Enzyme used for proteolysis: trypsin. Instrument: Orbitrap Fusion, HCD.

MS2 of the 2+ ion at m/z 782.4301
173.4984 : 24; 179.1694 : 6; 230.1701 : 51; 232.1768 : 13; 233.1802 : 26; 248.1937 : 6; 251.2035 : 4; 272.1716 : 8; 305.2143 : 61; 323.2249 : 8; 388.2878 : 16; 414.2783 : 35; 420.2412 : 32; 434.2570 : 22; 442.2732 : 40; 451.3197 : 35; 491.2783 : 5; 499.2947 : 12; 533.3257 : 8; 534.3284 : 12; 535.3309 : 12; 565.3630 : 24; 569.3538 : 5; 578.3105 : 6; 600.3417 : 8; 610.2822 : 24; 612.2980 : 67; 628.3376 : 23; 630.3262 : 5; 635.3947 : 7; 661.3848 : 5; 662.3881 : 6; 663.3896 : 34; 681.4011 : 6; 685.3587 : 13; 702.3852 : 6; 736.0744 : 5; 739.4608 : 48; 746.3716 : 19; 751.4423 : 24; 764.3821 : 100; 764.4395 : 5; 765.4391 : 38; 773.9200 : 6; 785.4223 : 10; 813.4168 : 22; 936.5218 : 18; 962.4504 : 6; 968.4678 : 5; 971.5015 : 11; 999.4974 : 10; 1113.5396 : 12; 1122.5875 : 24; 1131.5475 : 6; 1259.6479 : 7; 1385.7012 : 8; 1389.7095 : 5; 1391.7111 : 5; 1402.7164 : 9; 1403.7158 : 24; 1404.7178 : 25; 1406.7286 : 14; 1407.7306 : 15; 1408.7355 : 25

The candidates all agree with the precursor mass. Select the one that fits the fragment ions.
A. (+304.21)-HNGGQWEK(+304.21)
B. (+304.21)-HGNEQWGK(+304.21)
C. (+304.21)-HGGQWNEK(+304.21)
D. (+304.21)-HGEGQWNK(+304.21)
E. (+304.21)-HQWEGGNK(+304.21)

Candidate D, (+304.21)-HGEGQWNK(+304.21).

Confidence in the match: secure
Identified fragments: 305.21 -> tag ion, 414.28 -> a1, 442.27 -> b1, 451.32 -> y1, 499.29 -> b2, 565.36 -> y2, 600.34 -> a3, 628.34 -> b3, 685.36 -> b4, 751.44 -> y3, 773.92 -> p-NH3^2+, 785.42 -> a5, 813.42 -> b5, 936.52 -> y5, 971.50 -> a6, 999.50 -> b6, 1113.54 -> b7, 1122.59 -> y7